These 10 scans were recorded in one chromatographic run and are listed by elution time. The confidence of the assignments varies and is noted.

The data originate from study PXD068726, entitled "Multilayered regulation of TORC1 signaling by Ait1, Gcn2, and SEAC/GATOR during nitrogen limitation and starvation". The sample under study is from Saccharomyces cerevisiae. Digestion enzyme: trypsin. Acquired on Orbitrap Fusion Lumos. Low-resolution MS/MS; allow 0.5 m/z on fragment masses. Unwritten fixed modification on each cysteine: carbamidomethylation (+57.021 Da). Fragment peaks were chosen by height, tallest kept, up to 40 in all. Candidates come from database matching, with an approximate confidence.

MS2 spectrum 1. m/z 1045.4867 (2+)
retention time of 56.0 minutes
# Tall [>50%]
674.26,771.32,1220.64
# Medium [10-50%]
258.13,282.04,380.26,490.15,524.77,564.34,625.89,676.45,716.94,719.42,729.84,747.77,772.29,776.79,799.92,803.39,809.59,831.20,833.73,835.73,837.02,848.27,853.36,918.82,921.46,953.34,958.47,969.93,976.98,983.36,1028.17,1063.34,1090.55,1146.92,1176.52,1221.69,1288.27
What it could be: {"TRDSITSSSTTT[Phospho]PPSSQQK picked at isotope +1": "possible", "TRDSITSSS[Phospho]TTTPPSSQQK picked at isotope +1": "unlikely", "TRDSITSSST[Phospho]TTPPSSQQK picked at isotope +1": "unlikely", "TRDSITSSSTT[Phospho]TPPSSQQK picked at isotope +1": "unlikely"}
The doubt is over which residue is modified.
Marked peaks, assuming the first: b2+ at 258.13, y4+ at 490.15, y6+ or b6+ at 674.26, y7+ at 771.32, y7+ iso1 at 772.29, b8-NH3+ at 831.20, b8+ at 848.27, b12-H3PO4+ at 1220.64, b12-H3PO4+ iso1 at 1221.69

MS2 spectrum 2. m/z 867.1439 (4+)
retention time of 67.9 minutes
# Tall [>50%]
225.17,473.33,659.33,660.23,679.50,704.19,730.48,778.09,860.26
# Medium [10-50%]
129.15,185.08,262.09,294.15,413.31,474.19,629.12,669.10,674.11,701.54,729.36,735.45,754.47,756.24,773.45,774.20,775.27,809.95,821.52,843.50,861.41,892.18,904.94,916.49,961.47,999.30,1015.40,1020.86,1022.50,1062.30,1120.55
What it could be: {"SHS[Phospho]HSAATRPTLNNINNTGM[Oxidation]TTTTSNGEPNSR picked at isotope +1": "possible", "S[Phospho]HSHSAATRPTLNNINNTGM[Oxidation]TTTTSNGEPNSR picked at isotope +1": "unlikely", "SHSHS[Phospho]AATRPTLNNINNTGM[Oxidation]TTTTSNGEPNSR picked at isotope +1": "unlikely"}
The doubt is over which residue is modified.
Marked peaks, assuming the first: b2+ at 225.17, y2+ at 262.09, b3-H3PO4+ at 294.15, y4+ at 473.33, y4+ iso1 at 474.19, y6+ at 659.33, b7-H3PO4+ at 660.23, y7+ at 773.45, b14++ at 778.09, y8+ at 860.26, y8+ iso1 at 861.41, y9+ at 961.47, b18++ at 999.30, b9+ at 1015.40, y10+ at 1062.30

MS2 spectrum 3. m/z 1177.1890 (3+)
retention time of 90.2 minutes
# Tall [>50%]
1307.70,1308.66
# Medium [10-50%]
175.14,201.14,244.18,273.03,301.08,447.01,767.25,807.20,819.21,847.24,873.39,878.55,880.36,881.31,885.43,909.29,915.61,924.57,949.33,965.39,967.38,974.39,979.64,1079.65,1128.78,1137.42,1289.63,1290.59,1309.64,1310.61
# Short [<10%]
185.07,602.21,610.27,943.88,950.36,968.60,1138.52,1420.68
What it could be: {"HYEEAHISTS[Phospho]PNTTNMSQIPMNSAGNTSSSVR picked at isotope +1": "possible", "HYEEAHISTSPNTTNMS[Phospho]QIPMNSAGNTSSSVR picked at isotope +1": "unlikely", "HYEEAHIST[Phospho]SPNTTNMSQIPMNSAGNTSSSVR picked at isotope +1": "unlikely", "HYEEAHISTSPNTT[Phospho]NMSQIPMNSAGNTSSSVR picked at isotope +1": "unlikely"}
The doubt is over which residue is modified.
Marked peaks, assuming the first: y1+ at 175.14, a2+ at 273.03, b2+ at 301.08, a5+ at 602.21, b6+ at 767.25, b7+ at 880.36, b7+ iso1 at 881.31, b8-H2O+ at 949.33, y10+ at 965.39, b8+ at 967.38, b10-H3PO4+ at 1137.42, b10-H3PO4+ iso1 at 1138.52, y13-H2O+ at 1289.63, y13+ at 1307.70, y13+ iso1 at 1308.66, y14+ at 1420.68

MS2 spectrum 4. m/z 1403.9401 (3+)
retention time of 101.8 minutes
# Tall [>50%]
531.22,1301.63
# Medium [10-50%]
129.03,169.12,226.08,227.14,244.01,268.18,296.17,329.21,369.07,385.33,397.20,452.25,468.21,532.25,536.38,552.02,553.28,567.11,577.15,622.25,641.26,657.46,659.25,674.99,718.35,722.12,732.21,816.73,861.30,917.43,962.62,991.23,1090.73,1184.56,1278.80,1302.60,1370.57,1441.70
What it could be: {"ENEPVAEVADENKMPEDTTDVEQVAS[Phospho]PNDNESNPSEAK picked at isotope +1": "possible"}
Marked peaks: y1-H2O+ at 129.03, b2-H2O+ at 226.08, b2+ at 244.01, y3-H2O+ at 329.21, b7++ at 385.33, b4-H2O+ at 452.25, y5+ at 531.22, y5+ iso1 at 532.25, b6-H2O+ at 622.25, y7+ at 732.21, y8+ at 861.30, y23++ at 1278.80, y12+ at 1301.63, y12+ iso1 at 1302.60, y13-H3PO4+ at 1370.57, y14-H3PO4+ at 1441.70

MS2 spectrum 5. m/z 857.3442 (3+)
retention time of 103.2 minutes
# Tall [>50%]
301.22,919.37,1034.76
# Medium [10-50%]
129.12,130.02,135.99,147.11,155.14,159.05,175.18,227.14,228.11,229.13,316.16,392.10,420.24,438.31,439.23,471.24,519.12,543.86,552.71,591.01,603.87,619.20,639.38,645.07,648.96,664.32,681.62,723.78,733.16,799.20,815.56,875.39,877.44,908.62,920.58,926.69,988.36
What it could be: {"DSSNS[Phospho]EDSEDEEMDGPTLLHPGK picked at isotope +1": "unlikely", "DSSNSEDS[Phospho]EDEEMDGPTLLHPGK picked at isotope +1": "unlikely", "DSS[Phospho]NSEDSEDEEMDGPTLLHPGK picked at isotope +1": "unlikely", "DS[Phospho]SNSEDSEDEEMDGPTLLHPGK picked at isotope +1": "unlikely"}
The doubt is over which residue is modified.
Marked peaks, assuming the first: y1-H2O+ at 129.12, y1+ at 147.11, a2+ at 175.18, y3+ at 301.22, y4-H2O+ at 420.24, y4+ at 438.31, y6+ at 664.32, y9+ at 919.37, y10+ at 1034.76

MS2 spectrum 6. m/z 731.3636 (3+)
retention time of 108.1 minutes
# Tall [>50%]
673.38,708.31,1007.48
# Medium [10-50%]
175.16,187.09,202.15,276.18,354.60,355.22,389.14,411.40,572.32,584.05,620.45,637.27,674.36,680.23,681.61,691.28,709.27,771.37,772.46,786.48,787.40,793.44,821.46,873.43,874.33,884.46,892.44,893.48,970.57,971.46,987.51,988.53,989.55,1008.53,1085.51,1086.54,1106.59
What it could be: {"HGSLQGGAIADVNSITNS[Phospho]LTR picked at isotope +1": "probable", "HGSLQGGAIADVNSIT[Phospho]NSLTR picked at isotope +1": "unlikely"}
The doubt is over which residue is modified.
Chemical formula: C87H148N29O35P
Marked peaks, assuming the first: y1+ at 175.16, y2+ at 276.18, b8++ at 354.60, y3+ at 389.14, b9++ at 411.40, y5-H3PO4+ at 572.32, b7+ at 637.27, y6-H3PO4+ at 673.38, y6-H3PO4+ iso1 at 674.36, b8-NH3+ at 691.28, b8+ at 708.31, b8+ iso1 at 709.27, y6+ at 771.37, y6+ iso1 at 772.46, y7-H3PO4+ at 786.48, y7-H3PO4+ iso1 at 787.40, a9+ at 793.44, b9+ at 821.46, y8-H3PO4+ at 873.43, y8-H3PO4+ iso1 at 874.33, y7+ at 884.46, b10+ at 892.44, b10+ iso1 at 893.48, y8+ at 971.46, y9-H3PO4+ at 987.51, y9-H3PO4+ iso1 at 988.53, b11+ at 1007.48, b11+ iso1 at 1008.53, y9+ at 1085.51, y10-H3PO4+ at 1086.54, b12+ at 1106.59

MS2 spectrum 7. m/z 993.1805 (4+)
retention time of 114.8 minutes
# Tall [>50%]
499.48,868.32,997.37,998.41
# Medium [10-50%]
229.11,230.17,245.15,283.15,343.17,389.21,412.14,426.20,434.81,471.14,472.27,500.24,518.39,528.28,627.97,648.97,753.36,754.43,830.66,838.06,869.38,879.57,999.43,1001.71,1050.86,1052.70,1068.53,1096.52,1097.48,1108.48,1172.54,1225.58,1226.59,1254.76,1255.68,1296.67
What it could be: {"RADQGPQDEVEATQMNDLTS[Phospho]AIS[Phospho]PSS[Phospho]RQAQELEK": "unlikely", "RADQGPQDEVEATQMNDLTS[Phospho]AIS[Phospho]PS[Phospho]SRQAQELEK": "unlikely", "RADQGPQDEVEATQMNDLT[Phospho]SAIS[Phospho]PSS[Phospho]RQAQELEK": "unlikely", "RADQGPQDEVEATQMNDLT[Phospho]SAIS[Phospho]PS[Phospho]SRQAQELEK": "unlikely"}
The doubt is over which residue is modified.
Marked peaks, assuming the first: b3+ at 343.17, y3+ at 389.21, b8++ at 434.81, b4+ at 471.14, b9++ at 499.48, y4+ at 518.39, b5+ at 528.28, y11-H3PO4++ at 627.97, b12++ at 648.97, b7+ at 753.36, b7+ iso1 at 754.43, b8+ at 868.32, b8+ iso1 at 869.38, b9+ at 997.37, b9+ iso1 at 998.41, y8+ at 1001.71, b19++ at 1050.86, b28-H3PO4+++ at 1052.70, a10+ at 1068.53, b10+ at 1096.52, y19-H3PO4++ at 1108.48, b11+ at 1225.58, b11+ iso1 at 1226.59, y11-H3PO4+ at 1254.76, b12+ at 1296.67

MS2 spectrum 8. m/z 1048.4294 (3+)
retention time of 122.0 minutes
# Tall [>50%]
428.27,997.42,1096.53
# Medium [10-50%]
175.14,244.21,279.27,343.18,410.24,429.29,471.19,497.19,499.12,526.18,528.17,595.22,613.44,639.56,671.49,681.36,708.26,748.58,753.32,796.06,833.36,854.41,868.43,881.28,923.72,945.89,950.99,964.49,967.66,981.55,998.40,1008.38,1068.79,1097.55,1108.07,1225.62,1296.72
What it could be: {"RADQGPQDEVEATQMNDLT[Phospho]SAIS[Phospho]PSS[Phospho]R": "unlikely", "RADQGPQDEVEAT[Phospho]QMNDLTSAIS[Phospho]PSS[Phospho]R": "unlikely", "RADQGPQDEVEATQMNDLTS[Phospho]AIS[Phospho]PSS[Phospho]R": "unlikely", "RADQGPQDEVEATQMNDLT[Phospho]SAIS[Phospho]PS[Phospho]SR": "unlikely"}
The doubt is over which residue is modified.
Marked peaks, assuming the first: y1+ at 175.14, y2-H3PO4+ at 244.21, b3+ at 343.18, y4-H3PO4+ at 428.27, b4+ at 471.19, b9++ at 499.12, y4+ at 526.18, b5+ at 528.17, y5-H3PO4+ at 595.22, b11++ at 613.44, y6-H3PO4+ at 708.26, b7+ at 753.32, b8+ at 868.43, y8+ at 964.49, b9+ at 997.42, b9+ iso1 at 998.40, b10+ at 1096.53, b10+ iso1 at 1097.55, b11+ at 1225.62, b12+ at 1296.72

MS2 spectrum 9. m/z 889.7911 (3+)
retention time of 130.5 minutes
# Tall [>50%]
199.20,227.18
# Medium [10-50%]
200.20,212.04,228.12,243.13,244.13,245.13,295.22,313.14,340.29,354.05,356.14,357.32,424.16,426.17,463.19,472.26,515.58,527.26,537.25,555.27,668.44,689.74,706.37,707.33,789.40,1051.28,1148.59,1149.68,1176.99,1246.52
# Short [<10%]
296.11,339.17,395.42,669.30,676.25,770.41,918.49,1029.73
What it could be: {"LIIEPNTLELNGLTEET[Phospho]PHDLPK picked at isotope +1": "probable"}
Chemical formula: C115H189N28O42P
Marked peaks: a2+ at 199.20, b2+ at 227.18, y2+ at 244.13, y3-H2O+ at 339.17, b3+ at 340.29, y3+ at 357.32, y7-H3PO4++ at 395.42, y4+ at 472.26, y6+ at 706.37, y6+ iso1 at 707.33, y7-H3PO4+ at 789.40, y8-H3PO4+ at 918.49, b18++ at 1029.73, y18++ at 1051.28, y10-H3PO4+ at 1148.59, y10-H3PO4+ iso1 at 1149.68, y10+ at 1246.52

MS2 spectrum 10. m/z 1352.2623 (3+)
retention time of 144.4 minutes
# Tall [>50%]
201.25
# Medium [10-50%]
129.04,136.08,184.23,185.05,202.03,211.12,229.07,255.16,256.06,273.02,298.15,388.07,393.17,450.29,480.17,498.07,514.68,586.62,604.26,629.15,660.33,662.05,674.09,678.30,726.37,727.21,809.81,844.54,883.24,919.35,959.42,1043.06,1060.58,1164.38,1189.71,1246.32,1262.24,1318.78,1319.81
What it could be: {"DIS[Phospho]NYDPLN[Deamidated]GEVDGVTSDDEDEYIEETDALGNTIKK": "possible", "DIS[Phospho]N[Deamidated]YDPLNGEVDGVTSDDEDEYIEETDALGNTIKK": "unlikely", "DISNYDPLNGEVDGVTS[Phospho]DDEDEYIEETDALGNTIKK picked at isotope +1": "unlikely"}
Marked peaks, assuming the first: y1-H2O+ at 129.04, immonium Y at 136.08, a2+ at 201.25, b2-H2O+ at 211.12, b2+ at 229.07, b3-H3PO4+ at 298.15, y3+ at 388.07, y9++ at 480.17, y6+ at 660.33, y8+ at 844.54, y9+ at 959.42, y10+ at 1060.58, y11+ at 1189.71, y12+ at 1318.78